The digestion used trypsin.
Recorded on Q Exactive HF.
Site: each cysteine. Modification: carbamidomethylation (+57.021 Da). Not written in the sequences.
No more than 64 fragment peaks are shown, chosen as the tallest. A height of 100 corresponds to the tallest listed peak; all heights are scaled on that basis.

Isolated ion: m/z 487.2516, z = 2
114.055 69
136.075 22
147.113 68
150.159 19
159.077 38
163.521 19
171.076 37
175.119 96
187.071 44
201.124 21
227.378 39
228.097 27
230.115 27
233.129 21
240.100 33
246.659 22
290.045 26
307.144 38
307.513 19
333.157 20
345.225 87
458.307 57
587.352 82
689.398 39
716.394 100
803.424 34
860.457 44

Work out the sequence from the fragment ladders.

Given a precursor m/z of 487.2516 and a charge of 2+, the neutral mass equals 972.489 Da.

Stepping through the y ions from the C-terminus, beginning from water plus a proton (19.018):
y1 175.119: +156.101 = R
y3 345.225: +170.106 = a mass that would fit A + V, or G + L/I
y4 458.307: +113.082 = L/I
y5 587.352: +129.045 = E
y6 716.394: +129.042 = E
y7 803.424: +87.030 = S
Interval from the last y ion to the full peptide (MH+): 170.07 = an unread stretch

b fragments, read from the N-terminus, starting with one proton (1.007):
b1 114.055: +113.048 = A with the terminal +42.01
b2 171.076: +57.021 = G

Partial sequence: [Acetyl]-AGSEEL[gap 170.106]R. Mass does not tell L from I, so L stands for either.

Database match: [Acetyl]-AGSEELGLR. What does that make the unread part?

Gap 170.106 -> GL (170.106)
Total: 972.488 Da calculated, 972.489 Da from the precursor.

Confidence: 0.99
Marked peaks:
- 114.055: b(1)
- 171.076: b(2)
- 175.119: y(1)
- 230.115: a(3)
- 240.100: b(3)-H2O
- 345.225: y(3)
- 458.307: y(4)
- 587.352: y(5)
- 716.394: y(6)
- 803.424: y(7)